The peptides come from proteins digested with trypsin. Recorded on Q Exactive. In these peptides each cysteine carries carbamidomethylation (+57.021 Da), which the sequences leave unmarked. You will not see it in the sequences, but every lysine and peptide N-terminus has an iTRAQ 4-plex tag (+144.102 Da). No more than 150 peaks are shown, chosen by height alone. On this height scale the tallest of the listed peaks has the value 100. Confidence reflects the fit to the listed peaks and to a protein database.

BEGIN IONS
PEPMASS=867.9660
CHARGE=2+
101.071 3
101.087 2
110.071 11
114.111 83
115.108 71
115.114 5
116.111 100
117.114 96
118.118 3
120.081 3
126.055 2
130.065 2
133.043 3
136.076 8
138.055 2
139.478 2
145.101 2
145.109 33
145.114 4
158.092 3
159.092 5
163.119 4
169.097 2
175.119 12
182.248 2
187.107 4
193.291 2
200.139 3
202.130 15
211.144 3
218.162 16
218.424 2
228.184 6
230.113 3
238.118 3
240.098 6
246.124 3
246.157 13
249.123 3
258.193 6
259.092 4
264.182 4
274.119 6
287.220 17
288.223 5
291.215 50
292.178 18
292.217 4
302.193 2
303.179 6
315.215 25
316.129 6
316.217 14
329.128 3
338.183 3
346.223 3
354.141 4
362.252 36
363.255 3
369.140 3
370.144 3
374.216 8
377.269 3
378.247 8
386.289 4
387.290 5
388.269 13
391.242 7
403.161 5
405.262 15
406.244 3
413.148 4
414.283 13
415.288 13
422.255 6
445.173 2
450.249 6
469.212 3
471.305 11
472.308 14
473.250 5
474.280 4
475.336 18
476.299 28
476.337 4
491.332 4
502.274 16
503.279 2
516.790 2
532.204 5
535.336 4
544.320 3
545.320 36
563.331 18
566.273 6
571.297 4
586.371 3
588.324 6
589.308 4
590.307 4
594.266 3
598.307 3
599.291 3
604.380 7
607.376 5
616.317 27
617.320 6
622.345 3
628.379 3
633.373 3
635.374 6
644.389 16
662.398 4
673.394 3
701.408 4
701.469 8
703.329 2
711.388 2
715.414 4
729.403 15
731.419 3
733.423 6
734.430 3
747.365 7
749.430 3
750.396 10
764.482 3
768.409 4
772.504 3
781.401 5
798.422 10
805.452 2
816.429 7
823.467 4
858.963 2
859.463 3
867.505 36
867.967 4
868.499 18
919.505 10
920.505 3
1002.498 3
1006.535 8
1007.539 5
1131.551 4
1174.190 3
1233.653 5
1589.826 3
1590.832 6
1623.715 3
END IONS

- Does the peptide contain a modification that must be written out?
  Modifications to report: none.

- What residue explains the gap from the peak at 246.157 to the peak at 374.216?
  Spacing 128.059 -> glutamine (Q), residue mass 128.059.

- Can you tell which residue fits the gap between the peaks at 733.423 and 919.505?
  A gap of 186.082 fits tryptophan (W), residue mass 186.079.

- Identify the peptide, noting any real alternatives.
  TQQNLSWEEIAK
Estimated confidence: 0.99

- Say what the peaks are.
  116.111 tag reporter
117.114 tag reporter
114.111 tag reporter
115.108 tag reporter
291.215 y1+
362.252 y2+
145.109 whole tag
616.317 b4+
475.336 y3+
502.274 b3+
218.162 a1+
729.403 b5+
246.157 b1+
798.422 b6-H2O+
919.505 y6+
1006.535 y7+
374.216 b2+
816.429 b6+
604.380 y4+
617.320 b4+ isotope
733.423 y5+
588.324 a4+
1233.653 y9+
403.161 int(SWE)
1007.539 y7+ isotope
159.092 immonium W
532.204 int(SWEE)
115.114 tag reporter
715.414 y5-H2O+
474.280 a3+
292.217 y1+ isotope
476.337 y3+ isotope
1131.551 b8+
701.408 a5+
867.967 prec++
920.505 y6+ isotope
346.223 a2+
363.255 y2+ isotope
859.463 prec-NH3++
598.307 b4-H2O+
599.291 b4-NH3+
586.371 y4-H2O+
101.071 immonium Q
734.430 y5+ isotope
118.118 tag reporter isotope
445.173 int(WEE)
858.963 prec-H2O++
711.388 b5-H2O+
503.279 b3+ isotope

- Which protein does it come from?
  2-methoxy-6-polyprenyl-1,4-benzoquinol methylase, mitochondrial (Coq5, Q9CXI0), residues 142 to 153.

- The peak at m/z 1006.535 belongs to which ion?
  The peak at m/z 1006.535 is the ion y7+, which here means the last 7 residues (SWEEIAK), charge 1+.

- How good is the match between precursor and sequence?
  m/z calculated: 867.9669. Resulting error: -1.0 ppm.

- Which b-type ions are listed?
  b1, b2, b3, b4, b5, b6 and b8.